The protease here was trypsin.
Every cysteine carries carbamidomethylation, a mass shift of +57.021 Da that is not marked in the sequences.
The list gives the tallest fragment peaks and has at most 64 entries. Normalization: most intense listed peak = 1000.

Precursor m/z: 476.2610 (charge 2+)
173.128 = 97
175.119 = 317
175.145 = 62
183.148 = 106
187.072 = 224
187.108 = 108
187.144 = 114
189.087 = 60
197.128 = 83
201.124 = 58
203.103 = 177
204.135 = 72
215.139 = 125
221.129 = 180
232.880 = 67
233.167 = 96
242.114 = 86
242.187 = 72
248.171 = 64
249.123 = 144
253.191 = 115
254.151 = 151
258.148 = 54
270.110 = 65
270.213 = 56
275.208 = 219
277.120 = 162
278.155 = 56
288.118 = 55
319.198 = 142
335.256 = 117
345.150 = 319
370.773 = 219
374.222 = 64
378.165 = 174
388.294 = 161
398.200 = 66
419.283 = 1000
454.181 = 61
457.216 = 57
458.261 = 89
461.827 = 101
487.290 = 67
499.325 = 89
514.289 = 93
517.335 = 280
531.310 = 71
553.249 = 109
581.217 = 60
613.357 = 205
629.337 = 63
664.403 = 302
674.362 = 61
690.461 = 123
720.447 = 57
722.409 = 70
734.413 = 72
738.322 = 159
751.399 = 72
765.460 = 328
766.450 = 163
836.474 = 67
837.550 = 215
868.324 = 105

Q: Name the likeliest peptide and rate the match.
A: DATFEIKK (0.99)

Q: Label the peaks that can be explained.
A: b2 at 187.072 | b3-H2O at 270.110 | y2 at 275.208 | b3 at 288.118 | y6-H2O++ at 374.222 | internal-TFE at 378.165 | y3 at 388.294 | y4-H2O at 499.325 | y4 at 517.335 | y5 at 664.403 | y6 at 765.460

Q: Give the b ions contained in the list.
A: b2 and b3.

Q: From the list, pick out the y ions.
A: y2, y3, y4, y5 and y6.

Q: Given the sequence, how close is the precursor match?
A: A theoretical m/z of 476.2609 puts the error at +0.2 ppm.